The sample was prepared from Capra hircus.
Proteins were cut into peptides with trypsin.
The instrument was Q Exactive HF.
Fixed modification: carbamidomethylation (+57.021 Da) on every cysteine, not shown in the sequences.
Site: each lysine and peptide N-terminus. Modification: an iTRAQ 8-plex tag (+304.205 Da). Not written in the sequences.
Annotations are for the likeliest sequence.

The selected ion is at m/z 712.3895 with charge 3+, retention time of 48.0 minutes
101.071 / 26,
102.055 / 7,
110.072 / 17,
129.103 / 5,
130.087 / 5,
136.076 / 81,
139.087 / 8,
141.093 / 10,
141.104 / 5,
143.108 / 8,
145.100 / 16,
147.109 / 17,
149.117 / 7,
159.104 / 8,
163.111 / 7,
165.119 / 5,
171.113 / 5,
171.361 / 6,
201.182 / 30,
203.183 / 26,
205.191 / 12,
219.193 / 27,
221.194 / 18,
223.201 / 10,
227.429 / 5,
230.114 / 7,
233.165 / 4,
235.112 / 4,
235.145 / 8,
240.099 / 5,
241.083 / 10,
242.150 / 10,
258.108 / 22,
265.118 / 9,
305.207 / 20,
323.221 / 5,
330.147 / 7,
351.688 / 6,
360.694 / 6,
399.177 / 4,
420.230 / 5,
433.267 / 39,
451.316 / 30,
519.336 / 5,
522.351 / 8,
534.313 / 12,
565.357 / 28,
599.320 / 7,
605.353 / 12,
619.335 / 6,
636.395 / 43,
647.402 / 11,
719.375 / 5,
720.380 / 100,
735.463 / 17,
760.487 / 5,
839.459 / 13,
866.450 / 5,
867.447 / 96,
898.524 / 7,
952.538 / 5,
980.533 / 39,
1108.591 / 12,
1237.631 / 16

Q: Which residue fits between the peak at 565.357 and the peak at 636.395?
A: The difference is 71.038, which corresponds to alanine (A), residue mass 71.037.

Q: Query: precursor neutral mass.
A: With 1.00728 as the proton mass, (m/z − 1.00728) × 3 = 2134.147 Da.

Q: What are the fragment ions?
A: 101.071 is immonium Q; 102.055 is immonium E; 136.076 is immonium Y; 171.113 is int(VA); 230.114 is int(QE-CO); 240.099 is int(QE-H2O); 242.150 is int(LQ); 258.108 is int(QE); 433.267 is b1; 451.316 is y1; 534.313 is b2; 565.357 is y2; 605.353 is b3; 636.395 is y3; 720.380 is b4; 735.463 is y4; 867.447 is b5; 898.524 is y5; 952.538 is a6; 980.533 is b6; 1108.591 is b7; 1237.631 is b8

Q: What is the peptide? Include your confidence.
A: QTADFLQEYVANK
Certainty: 99%

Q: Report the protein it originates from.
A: A-kinase anchoring protein 8 like (AKAP8L, A0A452DS63), residues 419 to 431; the same sequence is also encoded elsewhere (other genes: 1).

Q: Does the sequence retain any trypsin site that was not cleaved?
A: No missed cleavages.

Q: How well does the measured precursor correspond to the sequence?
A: That is an error of -2.5 ppm, since the calculated m/z is 712.3913.